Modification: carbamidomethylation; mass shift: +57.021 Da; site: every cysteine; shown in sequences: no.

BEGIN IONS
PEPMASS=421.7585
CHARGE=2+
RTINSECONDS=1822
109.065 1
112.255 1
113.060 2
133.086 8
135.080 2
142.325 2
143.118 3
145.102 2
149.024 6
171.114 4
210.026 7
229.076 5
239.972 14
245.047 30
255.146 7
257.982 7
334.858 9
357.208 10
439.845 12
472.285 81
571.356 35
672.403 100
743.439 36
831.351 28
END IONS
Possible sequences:
* VATVSLPR [leaning]
Annotated peaks:
a2	143.12
b2	171.11
y2-NH3	255.15
y4	472.29
b6	571.36
y6	672.40
y7	743.44

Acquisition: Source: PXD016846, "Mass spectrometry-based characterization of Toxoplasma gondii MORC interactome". Species listed for the study: Toxoplasma gondii RH and Toxoplasma gondii PRU. Recorded for this sample: genotype: HA-Flag-tagged MORC, ku80 knockout; material: parasite cell extract, affinity purified eluate gel band; treatment: anti-FLAG pull-down of MORC. Digest: trypsin.